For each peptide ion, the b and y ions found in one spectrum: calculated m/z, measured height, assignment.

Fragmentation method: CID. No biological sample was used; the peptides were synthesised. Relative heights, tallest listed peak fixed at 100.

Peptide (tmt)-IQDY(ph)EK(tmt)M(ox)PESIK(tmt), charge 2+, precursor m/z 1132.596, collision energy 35
343.254 : 6 b1 / 376.276 : 36 y1 / 471.313 : 12 b2 / 489.360 : 14 y2 / 576.392 : 47 y3 / 586.340 : 97 b3 / 653.894 : 1 y7^2 / 658.339 : 2 b6^2 / 705.434 : 3 y4 / 718.415 : 1 y8^2 /
731.856 : 3 b7^2 / 802.487 : 100 y5 / 829.369 : 7 b4 / 839.930 : 12 y9^2 / 844.904 : 4 b9^2 / 888.420 : 2 b10^2 / 897.443 : 3 y10^2 / 944.962 : 8 b11^2 / 949.523 : 12 y6 / 958.412 : 29 b5 /
1306.781 : 17 y7 / 1315.670 : 31 b6 / 1435.823 : 4 y8 / 1462.705 : 43 b7 / 1678.853 : 33 y9 / 1688.801 : 19 b9 / 1775.833 : 2 b10 / 1793.880 : 5 y10 / 1888.917 : 11 b11

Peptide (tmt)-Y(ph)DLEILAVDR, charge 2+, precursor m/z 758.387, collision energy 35
290.146 : 8 y2 / 343.713 : 3 y6^2 / 389.214 : 8 y3 / 460.251 : 26 y4 / 473.200 : 11 b1 / 573.336 : 34 y5 / 588.227 : 100 b2 / 686.420 : 49 y6 / 701.311 : 18 b3 / 815.462 : 15 y7 /
830.353 : 61 b4 / 928.546 : 92 y8 / 943.438 : 62 b5 / 1043.573 : 11 y9 / 1056.522 : 46 b6 / 1127.559 : 30 b7 / 1226.627 : 16 b8 / 1341.654 : 57 b9

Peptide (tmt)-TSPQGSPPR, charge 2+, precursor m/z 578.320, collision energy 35
175.119 : 6 y1 / 272.172 : 3 y2 / 331.218 : 23 b1 / 369.224 : 27 y3 / 413.214 : 1 y8^2 / 418.250 : 46 b2 / 456.257 : 8 y4 / 513.278 : 10 y5 / 515.303 : 3 b3 / 641.337 : 3 y6 /
643.361 : 15 b4 / 700.383 : 18 b5 / 738.389 : 73 y7 / 787.415 : 100 b6 / 825.421 : 38 y8 / 884.468 : 1 b7 / 981.520 : 5 b8

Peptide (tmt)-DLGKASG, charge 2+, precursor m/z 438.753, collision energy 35
163.071 : 13 y2 / 234.108 : 12 y3 / 322.202 : 9 b4^2 / 345.197 : 11 b1 / 357.721 : 68 b5^2 / 362.203 : 25 y4 / 401.237 : 100 b6^2 / 419.225 : 10 y5 / 458.281 : 8 b2 / 515.303 : 16 b3 /
532.309 : 14 y6 / 643.398 : 42 b4 / 714.435 : 33 b5

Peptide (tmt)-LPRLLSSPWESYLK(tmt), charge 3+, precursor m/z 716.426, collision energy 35
298.708 : 5 b3^2 / 343.254 : 15 b1 / 355.250 : 1 b4^2 / 376.276 : 41 y1 / 411.792 : 4 b5^2 / 455.308 : 6 b6^2 / 489.360 : 63 y2 / 498.824 : 15 b7^2 / 547.350 : 10 b8^2 / 576.319 : 10 y7^2 /
596.408 : 2 b3 / 619.835 : 3 y8^2 / 640.390 : 33 b9^2 / 652.423 : 32 y3 / 663.351 : 5 y9^2 / 704.911 : 42 b10^2 / 709.492 : 1 b4 / 739.455 : 91 y4 / 748.427 : 50 b11^2 / 776.435 : 1 y11^2 /
822.576 : 4 b5 / 829.959 : 43 b12^2 / 854.485 : 1 y12^2 / 868.498 : 26 y5 / 886.501 : 29 b13^2 / 903.012 : 30 y13^2 / 909.608 : 3 b6 / 996.640 : 100 b7 / 1054.577 : 7 y6 / 1151.630 : 12 y7 /
1238.662 : 2 y8 / 1279.772 : 4 b9 / 1325.694 : 2 y9 / 1408.815 : 3 b10 / 1495.847 : 2 b11 / 1658.910 : 1 b12 / 1771.994 : 1 b13

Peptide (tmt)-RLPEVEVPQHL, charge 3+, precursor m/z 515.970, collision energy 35
269.161 : 6 y2 / 363.229 : 2 b4^2 / 477.285 : 9 b6^2 / 494.272 : 5 y4 / 526.819 : 14 b7^2 / 575.345 : 5 b8^2 / 593.341 : 1 y5 / 639.374 : 100 b9^2 / 707.904 : 4 b10^2 / 1052.630 : 2 b7

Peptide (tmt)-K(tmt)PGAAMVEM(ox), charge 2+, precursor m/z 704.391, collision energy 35
295.096 : 3 y2 / 394.164 : 2 y3 / 406.773 : 2 b4^2 / 442.292 : 8 b5^2 / 507.812 : 35 b6^2 / 525.205 : 2 y4 / 557.346 : 64 b7^2 / 587.428 : 42 b1 / 596.242 : 3 y5 / 621.868 : 100 b8^2 /
667.279 : 1 y6 / 684.481 : 1 b2 / 741.502 : 1 b3 / 812.539 : 4 b4 / 821.353 : 28 y8 / 883.577 : 8 b5 / 1014.617 : 11 b6 / 1113.685 : 15 b7 / 1242.728 : 5 b8

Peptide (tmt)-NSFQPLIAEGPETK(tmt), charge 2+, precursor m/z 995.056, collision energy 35
344.213 : 8 b1 / 376.276 : 9 y1 / 431.245 : 13 b2 / 477.323 : 17 y2 / 578.314 : 25 b3 / 606.366 : 2 y3 / 703.419 : 19 y4 / 706.372 : 100 b4 / 760.440 : 77 y5 / 803.425 : 5 b5 /
889.483 : 28 y6 / 916.509 : 39 b6 / 960.520 : 71 y7 / 1029.593 : 48 b7 / 1073.604 : 19 y8 / 1100.630 : 20 b8 / 1186.688 : 4 y9 / 1229.673 : 38 b9 / 1283.741 : 96 y10 / 1286.694 : 10 b10 /
1411.799 : 9 y11 / 1512.790 : 8 b12 / 1558.868 : 6 y12 / 1613.837 : 4 b13 / 1645.900 : 5 y13